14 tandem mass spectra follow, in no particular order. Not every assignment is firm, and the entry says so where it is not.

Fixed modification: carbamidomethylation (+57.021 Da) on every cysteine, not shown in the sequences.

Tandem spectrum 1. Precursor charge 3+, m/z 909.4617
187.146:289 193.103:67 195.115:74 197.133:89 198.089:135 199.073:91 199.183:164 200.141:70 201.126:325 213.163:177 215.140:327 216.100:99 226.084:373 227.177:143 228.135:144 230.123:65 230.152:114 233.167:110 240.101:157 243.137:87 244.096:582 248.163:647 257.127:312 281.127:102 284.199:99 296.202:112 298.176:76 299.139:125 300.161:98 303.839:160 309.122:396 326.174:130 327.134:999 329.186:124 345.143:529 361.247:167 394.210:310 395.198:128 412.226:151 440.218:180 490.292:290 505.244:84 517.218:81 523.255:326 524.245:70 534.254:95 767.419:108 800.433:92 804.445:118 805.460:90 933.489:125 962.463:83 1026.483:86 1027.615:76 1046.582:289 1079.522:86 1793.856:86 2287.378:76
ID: not identified

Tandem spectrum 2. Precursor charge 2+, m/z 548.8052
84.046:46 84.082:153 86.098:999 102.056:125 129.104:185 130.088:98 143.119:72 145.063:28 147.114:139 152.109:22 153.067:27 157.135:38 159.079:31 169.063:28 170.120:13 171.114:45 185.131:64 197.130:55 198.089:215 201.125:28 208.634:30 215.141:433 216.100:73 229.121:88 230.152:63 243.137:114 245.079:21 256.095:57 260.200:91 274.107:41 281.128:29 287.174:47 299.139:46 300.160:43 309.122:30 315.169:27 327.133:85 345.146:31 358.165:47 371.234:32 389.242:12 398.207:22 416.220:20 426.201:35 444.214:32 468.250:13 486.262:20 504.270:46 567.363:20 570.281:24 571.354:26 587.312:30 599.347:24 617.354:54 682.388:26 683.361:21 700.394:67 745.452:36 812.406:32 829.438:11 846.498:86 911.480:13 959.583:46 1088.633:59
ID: no reliable match

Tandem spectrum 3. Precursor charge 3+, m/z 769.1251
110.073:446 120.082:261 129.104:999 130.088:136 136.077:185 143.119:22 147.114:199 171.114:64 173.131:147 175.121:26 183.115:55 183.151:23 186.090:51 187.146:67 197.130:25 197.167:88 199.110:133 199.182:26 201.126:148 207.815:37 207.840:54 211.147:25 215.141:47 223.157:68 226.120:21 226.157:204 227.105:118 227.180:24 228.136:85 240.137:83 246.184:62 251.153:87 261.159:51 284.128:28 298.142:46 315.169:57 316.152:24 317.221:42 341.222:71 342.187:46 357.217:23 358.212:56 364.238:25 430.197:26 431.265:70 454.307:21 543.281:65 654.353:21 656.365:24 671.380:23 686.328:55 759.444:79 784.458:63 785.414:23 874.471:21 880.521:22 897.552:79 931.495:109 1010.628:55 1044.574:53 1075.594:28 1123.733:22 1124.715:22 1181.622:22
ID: KIDSLNLIILHLGN[Deamidated]GASINAVK as its M+1 isotope
How sure: 99%
Molecular formula: C103H178N28O31
Share of listed intensity explained: 51%
Stretches of unproven order: K1-D3, S4-N6, L10-H11, G15-I18
Peak identities:
110.073  imm H
129.104  y1-H2O
130.088  y1-NH3
147.114  y1
246.184  y2
298.142  IDS-H2O internal
315.169  SLN internal
316.152  IDS internal
317.221  y3
341.222  LNL internal
357.217  b3
364.238  ILH internal
430.197  DSLN internal
431.265  y4
454.307  LNLI internal
654.353  b6-NH3
671.380  b6
759.444  y8
784.458  b7
874.471  y9
880.521  b8-NH3
897.552  b8
931.495  y10
1010.628  b9
1044.574  y11

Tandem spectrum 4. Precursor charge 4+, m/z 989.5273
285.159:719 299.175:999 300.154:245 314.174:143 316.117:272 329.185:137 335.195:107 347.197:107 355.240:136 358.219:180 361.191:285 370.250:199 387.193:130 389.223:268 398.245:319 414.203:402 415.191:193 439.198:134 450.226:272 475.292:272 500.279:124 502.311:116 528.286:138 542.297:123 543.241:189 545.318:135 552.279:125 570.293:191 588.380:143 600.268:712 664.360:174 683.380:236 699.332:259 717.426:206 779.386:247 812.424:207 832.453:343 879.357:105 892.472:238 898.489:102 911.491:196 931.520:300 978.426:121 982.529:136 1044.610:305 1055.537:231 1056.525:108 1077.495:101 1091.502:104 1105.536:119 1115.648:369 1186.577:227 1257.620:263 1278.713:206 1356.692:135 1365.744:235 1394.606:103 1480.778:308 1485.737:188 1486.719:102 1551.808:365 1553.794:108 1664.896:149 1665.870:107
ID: none found

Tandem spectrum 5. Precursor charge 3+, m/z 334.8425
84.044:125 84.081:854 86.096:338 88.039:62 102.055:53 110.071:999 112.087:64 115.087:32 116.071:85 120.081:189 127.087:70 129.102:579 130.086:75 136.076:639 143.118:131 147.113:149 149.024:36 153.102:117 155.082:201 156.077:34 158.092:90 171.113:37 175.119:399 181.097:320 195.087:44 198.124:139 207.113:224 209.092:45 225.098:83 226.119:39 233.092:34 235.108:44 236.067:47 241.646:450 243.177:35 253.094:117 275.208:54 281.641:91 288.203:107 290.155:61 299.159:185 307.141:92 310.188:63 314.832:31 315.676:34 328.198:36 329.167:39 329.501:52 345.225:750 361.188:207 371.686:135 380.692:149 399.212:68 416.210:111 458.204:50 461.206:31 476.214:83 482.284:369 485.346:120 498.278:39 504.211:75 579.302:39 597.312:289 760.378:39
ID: not identified

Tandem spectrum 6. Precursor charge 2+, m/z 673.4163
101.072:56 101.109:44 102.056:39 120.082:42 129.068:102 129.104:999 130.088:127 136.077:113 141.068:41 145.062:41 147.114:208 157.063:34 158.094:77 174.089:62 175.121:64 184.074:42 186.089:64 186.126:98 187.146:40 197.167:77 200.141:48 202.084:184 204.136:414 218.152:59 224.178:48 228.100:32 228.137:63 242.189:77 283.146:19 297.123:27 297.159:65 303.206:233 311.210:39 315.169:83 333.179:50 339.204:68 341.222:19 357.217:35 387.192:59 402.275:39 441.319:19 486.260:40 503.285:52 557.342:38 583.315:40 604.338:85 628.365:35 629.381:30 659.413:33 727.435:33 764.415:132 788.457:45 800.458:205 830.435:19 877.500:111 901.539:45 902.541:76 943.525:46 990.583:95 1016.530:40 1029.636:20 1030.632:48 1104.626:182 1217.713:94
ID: no peptide assigned

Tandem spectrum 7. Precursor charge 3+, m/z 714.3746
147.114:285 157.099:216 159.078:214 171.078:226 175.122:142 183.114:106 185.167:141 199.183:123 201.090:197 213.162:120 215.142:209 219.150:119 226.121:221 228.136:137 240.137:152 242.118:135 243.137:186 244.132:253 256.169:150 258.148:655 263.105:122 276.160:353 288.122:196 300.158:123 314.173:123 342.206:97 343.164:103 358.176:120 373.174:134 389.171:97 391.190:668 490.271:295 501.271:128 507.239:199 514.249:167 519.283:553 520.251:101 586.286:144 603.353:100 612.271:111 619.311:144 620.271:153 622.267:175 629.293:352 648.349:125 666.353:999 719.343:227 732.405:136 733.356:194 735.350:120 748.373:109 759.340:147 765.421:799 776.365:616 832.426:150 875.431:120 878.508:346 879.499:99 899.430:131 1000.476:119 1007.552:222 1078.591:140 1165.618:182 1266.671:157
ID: [Acetyl]-LN[Deamidated]DKDFVTSAEIVFKDEK
How sure: 90%
Molecular formula: C96H149N21O34
Share of listed intensity explained: 58%
Stretches of unproven order: L1-V7
Peak identities:
147.114  y1
159.078  SA internal
185.167  IV-CO internal
201.090  AE internal
213.162  IV internal
243.137  a2
244.132  DK internal
258.148  y2-H2O
263.105  DF internal
276.160  y2
288.122  SAE internal
314.173  AEI internal
342.206  EIV internal
373.174  y3-H2O
389.171  TSAE internal
391.190  y3
490.271  KDFV internal
501.271  y4-H2O
519.283  y4
520.251  FKDE internal
648.349  y5-H2O
666.353  y5
765.421  y6
875.431  b7
878.508  y7
879.499  y7 isotope
1007.552  y8
1078.591  y9
1165.618  y10
1266.671  y11

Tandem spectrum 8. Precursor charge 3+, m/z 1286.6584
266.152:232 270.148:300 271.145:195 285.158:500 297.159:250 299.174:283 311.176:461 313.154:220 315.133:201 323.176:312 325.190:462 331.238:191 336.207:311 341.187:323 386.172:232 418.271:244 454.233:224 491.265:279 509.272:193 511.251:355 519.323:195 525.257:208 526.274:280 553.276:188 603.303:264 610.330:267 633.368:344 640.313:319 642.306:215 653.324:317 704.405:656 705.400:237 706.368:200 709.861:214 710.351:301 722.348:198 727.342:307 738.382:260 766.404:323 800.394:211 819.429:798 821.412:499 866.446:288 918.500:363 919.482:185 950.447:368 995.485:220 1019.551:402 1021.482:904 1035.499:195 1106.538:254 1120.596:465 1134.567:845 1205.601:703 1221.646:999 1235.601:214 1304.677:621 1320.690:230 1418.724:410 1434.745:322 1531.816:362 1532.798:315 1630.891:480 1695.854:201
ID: no confident match

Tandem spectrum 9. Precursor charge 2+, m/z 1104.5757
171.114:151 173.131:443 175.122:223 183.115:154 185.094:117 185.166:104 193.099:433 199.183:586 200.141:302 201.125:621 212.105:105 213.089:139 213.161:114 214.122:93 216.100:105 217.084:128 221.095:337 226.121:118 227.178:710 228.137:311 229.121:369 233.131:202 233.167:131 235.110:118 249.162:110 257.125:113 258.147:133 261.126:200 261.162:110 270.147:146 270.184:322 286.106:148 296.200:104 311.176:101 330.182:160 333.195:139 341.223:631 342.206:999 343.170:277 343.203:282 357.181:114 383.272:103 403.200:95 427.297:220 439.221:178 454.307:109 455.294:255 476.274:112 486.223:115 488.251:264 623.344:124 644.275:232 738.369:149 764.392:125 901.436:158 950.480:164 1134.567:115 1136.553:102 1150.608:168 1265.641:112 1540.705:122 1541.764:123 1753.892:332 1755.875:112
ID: LIN[Deamidated]LPDYLDSLSVYLPTDR
How sure: 80%
Alternatives: LINLPDYLDSLSVYLPTDR as its M+1 isotope (confidence 20%)
Either deamidation, or the instrument picked a heavier isotope.
Peak identities for the leading candidate:
175.122  y1
199.183  a2
227.178  b2
342.206  b3
343.203  b3 isotope
427.297  a4
455.294  b4
488.251  y4
764.392  y6
950.480  y8
1150.608  y10
1265.641  y11
1541.764  y13
1753.892  y15

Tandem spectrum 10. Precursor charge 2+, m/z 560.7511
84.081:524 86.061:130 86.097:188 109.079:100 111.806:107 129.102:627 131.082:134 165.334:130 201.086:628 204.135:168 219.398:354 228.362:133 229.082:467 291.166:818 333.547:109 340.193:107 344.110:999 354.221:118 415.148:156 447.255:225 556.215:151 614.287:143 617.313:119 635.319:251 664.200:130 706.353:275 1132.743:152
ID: unknown

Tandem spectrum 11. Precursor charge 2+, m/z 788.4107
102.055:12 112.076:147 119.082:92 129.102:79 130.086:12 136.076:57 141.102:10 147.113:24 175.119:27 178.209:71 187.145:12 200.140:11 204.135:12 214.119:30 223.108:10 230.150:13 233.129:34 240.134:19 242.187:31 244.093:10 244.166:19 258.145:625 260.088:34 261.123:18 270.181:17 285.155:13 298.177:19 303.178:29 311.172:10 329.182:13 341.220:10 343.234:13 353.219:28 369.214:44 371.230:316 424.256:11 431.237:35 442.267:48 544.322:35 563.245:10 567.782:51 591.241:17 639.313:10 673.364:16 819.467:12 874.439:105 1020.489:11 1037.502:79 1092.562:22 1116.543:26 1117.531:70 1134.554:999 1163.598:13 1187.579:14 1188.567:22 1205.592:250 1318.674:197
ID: no reliable match

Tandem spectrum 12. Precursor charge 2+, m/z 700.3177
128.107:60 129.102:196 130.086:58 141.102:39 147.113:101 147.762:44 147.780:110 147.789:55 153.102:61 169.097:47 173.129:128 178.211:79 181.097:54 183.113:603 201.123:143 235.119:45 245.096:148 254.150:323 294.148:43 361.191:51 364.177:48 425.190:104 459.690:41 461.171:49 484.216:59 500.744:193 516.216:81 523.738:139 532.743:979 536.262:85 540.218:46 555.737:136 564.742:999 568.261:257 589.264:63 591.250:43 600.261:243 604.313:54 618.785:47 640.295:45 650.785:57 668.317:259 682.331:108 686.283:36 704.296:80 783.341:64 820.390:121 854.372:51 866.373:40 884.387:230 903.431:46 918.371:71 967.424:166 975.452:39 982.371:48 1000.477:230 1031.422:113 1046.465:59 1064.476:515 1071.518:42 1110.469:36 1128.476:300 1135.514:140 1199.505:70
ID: VTAPM[Oxidation]TDKDMM[Oxidation]K
How sure: 90%
Alternatives: VTAPM[Oxidation]TDKDM[Oxidation]MK (confidence 10%)
These differ only in where the modification sits.
Molecular formula: C56H98N14O21S3
Share of listed intensity explained: 81%
Stretches of unproven order: none
Peak identities for the leading candidate:
129.102  y1-H2O
130.086  y1-NH3
141.102  AP-CO internal
147.113  y1
169.097  AP internal
173.129  a2
183.113  b2-H2O
201.123  b2
245.096  PM[Oxidation] internal
254.150  b3-H2O
294.148  y2
361.191  y3-CH4SO
425.190  y3
461.171  PM[Oxidation]TD internal
484.216  y8-CH4SO^2+
516.216  y8^2+
532.743  y9-CH4SO^2+
540.218  y4
555.737  y9-H2O^2+
564.742  y9^2+
568.261  y10-CH4SO^2+
589.264  PM[Oxidation]TDK internal
591.250  y10-H2O^2+
600.261  y10^2+
604.313  y5-CH4SO
618.785  y11-CH4SO^2+
650.785  y11^2+
668.317  y5
704.296  PM[Oxidation]TDKD internal
783.341  y6
820.390  y7-CH4SO
866.373  y7-H2O
884.387  y7
967.424  y8-CH4SO
975.452  b9
1031.422  y8
1064.476  y9-CH4SO
1110.469  y9-H2O
1128.476  y9
1135.514  y10-CH4SO
1199.505  y10

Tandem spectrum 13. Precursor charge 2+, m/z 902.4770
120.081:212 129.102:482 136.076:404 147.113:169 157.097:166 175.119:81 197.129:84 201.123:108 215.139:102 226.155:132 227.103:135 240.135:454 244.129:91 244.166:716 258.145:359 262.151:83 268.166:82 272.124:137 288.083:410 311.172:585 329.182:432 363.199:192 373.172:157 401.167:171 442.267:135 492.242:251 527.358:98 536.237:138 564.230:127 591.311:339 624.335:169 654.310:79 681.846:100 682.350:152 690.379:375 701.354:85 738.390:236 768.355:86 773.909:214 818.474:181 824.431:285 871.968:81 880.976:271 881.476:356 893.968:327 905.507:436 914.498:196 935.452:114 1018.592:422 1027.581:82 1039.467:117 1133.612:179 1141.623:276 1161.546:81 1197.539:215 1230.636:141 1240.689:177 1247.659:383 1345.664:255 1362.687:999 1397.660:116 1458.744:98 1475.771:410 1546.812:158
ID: [Acetyl]-LTAIDNDLSKVVETSR as its M+1 isotope
How sure: 99%
Molecular formula: C76H131N21O29
Share of listed intensity explained: 42%
Stretches of unproven order: none
Peak identities:
175.119  y1
201.123  LS internal
262.151  y2
363.199  y3
492.242  y4
591.311  y5
624.335  y11^2+
681.846  y12^2+
682.350  y12^2+ isotope
690.379  y6
738.390  y13^2+
773.909  y14^2+
818.474  y7
824.431  y15^2+
905.507  y8
1018.592  y9
1133.612  y10
1230.636  y11-NH3
1247.659  y11
1345.664  y12-NH3
1362.687  y12
1458.744  y13-NH3
1475.771  y13
1546.812  y14

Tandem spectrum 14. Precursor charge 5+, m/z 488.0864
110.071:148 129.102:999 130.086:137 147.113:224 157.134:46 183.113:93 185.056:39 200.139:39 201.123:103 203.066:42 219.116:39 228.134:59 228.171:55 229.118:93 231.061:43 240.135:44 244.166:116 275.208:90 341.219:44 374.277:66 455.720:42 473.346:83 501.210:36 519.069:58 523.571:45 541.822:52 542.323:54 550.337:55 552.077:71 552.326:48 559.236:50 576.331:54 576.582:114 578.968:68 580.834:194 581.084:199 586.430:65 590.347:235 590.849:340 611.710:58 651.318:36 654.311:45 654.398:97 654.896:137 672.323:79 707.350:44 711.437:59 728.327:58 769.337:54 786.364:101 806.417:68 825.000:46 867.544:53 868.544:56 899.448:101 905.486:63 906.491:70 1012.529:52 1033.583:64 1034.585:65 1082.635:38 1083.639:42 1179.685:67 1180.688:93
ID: no peptide assigned

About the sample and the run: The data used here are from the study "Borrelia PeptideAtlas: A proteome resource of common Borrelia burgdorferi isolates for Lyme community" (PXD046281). The sample comes from Borreliella burgdorferi.